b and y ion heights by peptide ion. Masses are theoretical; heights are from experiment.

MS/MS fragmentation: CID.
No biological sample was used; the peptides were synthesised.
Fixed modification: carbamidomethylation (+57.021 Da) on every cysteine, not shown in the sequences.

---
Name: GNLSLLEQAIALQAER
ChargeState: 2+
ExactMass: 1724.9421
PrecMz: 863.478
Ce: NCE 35
moz: [285.16,304.16,372.19,375.20,436.25,485.27,500.28,503.26,598.36,616.34,621.35,677.89,687.38,721.40,727.40,777.95,800.46,834.97,855.46,871.50,926.49,999.56,1039.58,1110.62,1128.60,1223.70,1241.68,1351.76,1354.77,1422.80,1441.80,1551.84,1554.89]
y: [10,51,7,192,1,137,1,598,67,624,4,5,999,13,66,26,435,47,27,240,187,262,455,366,351,453,211,169,47,85,30,60,1]
annotation: ["b3","y2","b4","y3","y8^2+","b5","y9^2+","y4","b6","y5","y11^2+","y12^2+","y6","y13^2+","b7","y14^2+","y7","y15^2+","b8","y8","b9","y9","b10","b11","y10","b12","y11","b13","y12","b14","y13","b15","y14"]

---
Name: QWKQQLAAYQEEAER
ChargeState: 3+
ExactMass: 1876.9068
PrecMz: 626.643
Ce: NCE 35
moz: [175.12,222.12,286.15,304.16,315.15,317.15,350.18,375.20,381.17,406.72,442.24,443.24,462.71,477.76,498.23,504.24,533.74,559.29,571.30,590.29,623.32,633.28,654.31,687.84,699.36,718.34,752.36,761.34,782.39,787.88,812.44,852.40,875.43,883.48,924.41,954.52,995.44,1066.48,1117.58,1179.56,1245.64]
y: [4,1,15,167,55,22,25,338,150,96,324,37,572,512,284,558,261,374,37,134,3,885,34,318,47,46,217,999,234,170,115,220,35,94,817,174,724,303,49,14,4]
annotation: ["y1","b3^2+","b4^2+","y2","b2","y5^2+","b5^2+","y3","y6^2+","b6^2+","b7^2+","b3","y7^2+","b8^2+","y8^2+","y4","y9^2+","b9^2+","b4","y10^2+","b10^2+","y5","y11^2+","b11^2+","b5","y12^2+","b12^2+","y6","y13^2+","b13^2+","b6","b14^2+","y14^2+","b7","y7","b8","y8","y9","b9","y10","b10"]

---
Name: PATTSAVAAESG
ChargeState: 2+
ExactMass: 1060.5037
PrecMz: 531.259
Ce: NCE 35
moz: [163.07,169.10,270.14,292.11,363.15,371.19,434.19,458.22,533.26,604.29,628.33,691.33,699.37,770.40,792.37,893.42,899.45,964.46,986.48]
y: [44,6,30,301,157,51,885,82,2,39,999,29,317,773,12,7,245,4,2]
annotation: ["y2","b2","b3","y3","y4","b4","y5","b5","y6","y7","b7","y8","b8","b9","y9","y10","b10","y11","b11"]

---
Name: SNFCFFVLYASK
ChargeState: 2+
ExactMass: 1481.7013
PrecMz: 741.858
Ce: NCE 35
moz: [234.14,305.18,349.15,414.24,468.25,509.18,567.79,581.33,641.32,656.25,680.40,698.34,803.32,827.47,902.39,974.53,1015.47,1134.57,1178.53,1249.57,1281.63,1336.60]
y: [80,360,295,3,999,173,29,673,634,219,486,214,128,742,222,794,388,864,301,183,490,92]
annotation: ["y2","y3","b3","y7^2+","y4","b4","y9^2+","y5","y10^2+","b5","y6","y11^2+","b6","y7","b7","y8","b8","y9","b9","b10","y10","b11"]

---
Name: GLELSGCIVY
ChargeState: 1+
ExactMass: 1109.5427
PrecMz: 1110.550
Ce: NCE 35
moz: [394.23,413.24,500.27,554.26,557.29,611.29,698.32,717.32,811.40,830.41,929.48,940.44,1053.53]
y: [2,8,8,10,9,7,22,50,23,250,999,16,4]
annotation: ["y3","b4","b5","y4","b6","y5","y6","b7","y7","b8","b9","y8","y9"]

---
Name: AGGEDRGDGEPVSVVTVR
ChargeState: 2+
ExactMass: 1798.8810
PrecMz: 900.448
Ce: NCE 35
moz: [274.19,315.13,375.24,408.17,430.16,472.69,474.30,493.29,521.22,521.80,573.37,579.31,586.26,614.27,643.28,660.40,663.80,685.87,713.33,743.39,758.31,759.47,813.39,815.33,836.42,856.53,864.93,944.37,985.57,1041.42,1042.59,1140.49,1157.62,1214.64,1227.52,1326.59,1370.74,1425.66,1526.71,1625.78]
y: [6,6,30,1,4,3,37,3,10,10,28,3,66,23,24,89,48,618,9,338,800,162,4,51,106,644,45,299,25,15,999,77,36,183,25,65,1,71,17,85]
annotation: ["y2","b4","y3","b9^2+","b5","b10^2+","y4","y9^2+","b11^2+","y10^2+","y5","y11^2+","b6","b13^2+","b7","y6","b14^2+","y13^2+","b15^2+","y14^2+","b8","y7","b17^2+","b9","y16^2+","y8","y17^2+","b10","y9","b11","y10","b12","y11","y12","b13","b14","y13","b15","b16","b17"]

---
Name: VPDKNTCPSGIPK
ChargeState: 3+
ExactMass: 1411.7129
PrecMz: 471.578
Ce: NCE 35
moz: [147.11,179.13,197.13,220.63,244.17,251.16,299.68,312.16,328.17,357.25,379.70,408.19,414.27,430.22,440.25,456.72,500.23,501.30,528.74,551.29,554.29,585.28,598.36,608.80,633.81,655.34,657.33,758.39,815.37,859.43,912.42,973.48,1056.48,1169.56]
y: [5,1,20,1,32,1,65,6,7,7,16,169,16,10,14,14,7,15,7,30,6,37,224,183,13,4,999,7,26,3,1,8,1,1]
annotation: ["y1","y3^2+","b2","b4^2+","y2","y5^2+","y6^2+","b3","b6^2+","y3","y7^2+","b7^2+","y4","y8^2+","b4","b8^2+","b9^2+","y5","b10^2+","y10^2+","b5","b11^2+","y6","y11^2+","b12^2+","b6","y12^2+","y7","b7","y8","b8","y9","b10","b11"]

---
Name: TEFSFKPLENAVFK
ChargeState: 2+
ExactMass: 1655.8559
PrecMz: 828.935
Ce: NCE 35
moz: [294.18,378.17,393.25,419.21,459.26,464.29,465.20,523.31,540.27,578.33,597.30,612.27,632.81,682.35,707.37,713.89,740.36,755.88,778.41,820.46,837.41,917.51,950.50,1045.60,1079.54,1192.67,1193.58,1264.62,1279.70,1363.69,1426.77,1510.76,1555.82]
y: [81,29,21,15,20,33,42,38,100,64,21,90,59,68,173,460,88,56,51,999,24,748,37,220,43,81,62,50,51,130,19,71,3]
annotation: ["y2","b3","y3","b7^2+","y8^2+","y4","b4","y9^2+","b9^2+","y5","b10^2+","b5","b11^2+","b12^2+","y6","y12^2+","b6","b13^2+","y13^2+","y7","b7","y8","b8","y9","b9","y10","b10","b11","y11","b12","y12","b13","y13"]

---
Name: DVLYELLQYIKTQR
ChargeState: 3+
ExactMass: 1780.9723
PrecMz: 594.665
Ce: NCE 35
moz: [215.10,266.66,303.18,323.21,328.19,404.74,468.77,491.25,525.31,532.32,581.85,620.29,645.40,646.37,689.88,727.90,733.38,784.45,804.44,808.47,846.46,974.52,1137.58,1250.67]
y: [129,27,1,9,91,68,78,47,64,3,64,18,1,243,1,639,24,999,1,1,31,15,4,9]
annotation: ["b2","y4^2+","y2","y5^2+","b3","y6^2+","y7^2+","b4","y8^2+","y4","y9^2+","b5","y5","y10^2+","b11^2+","y11^2+","b6","y12^2+","b13^2+","y6","b7","b8","b9","b10"]

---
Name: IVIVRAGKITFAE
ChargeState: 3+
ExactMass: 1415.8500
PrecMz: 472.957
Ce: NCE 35
moz: [148.06,213.16,219.10,291.21,326.24,355.24,366.17,383.21,419.29,425.31,467.21,496.78,526.35,546.31,580.30,581.41,602.86,635.41,652.39,652.45,708.39,709.47,765.41,836.45,837.57,950.65,992.55]
y: [5,60,3,1,4,1,1,1,1,1,1,4,1,24,1,2,999,44,55,55,1,3,1,1,1,1,1]
annotation: ["y1","b2","y2","b5^2+","b3","b7^2+","y3","y7^2+","b8^2+","b4","y4","y9^2+","b10^2+","y10^2+","y5","b5","y11^2+","b12^2+","y12^2+","b6","y6","b7","y7","y8","b8","b9","y9"]

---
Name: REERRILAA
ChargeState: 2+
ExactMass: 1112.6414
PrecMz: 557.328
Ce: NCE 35
moz: [272.18,274.18,286.15,350.23,364.20,387.26,415.19,420.74,479.28,543.36,571.29,699.46,727.40,828.51,957.55]
y: [84,52,999,97,284,138,957,180,635,378,77,677,40,782,159]
annotation: ["y5^2+","y3","b2","y6^2+","b5^2+","y4","b3","b6^2+","y8^2+","y5","b4","y6","b5","y7","y8"]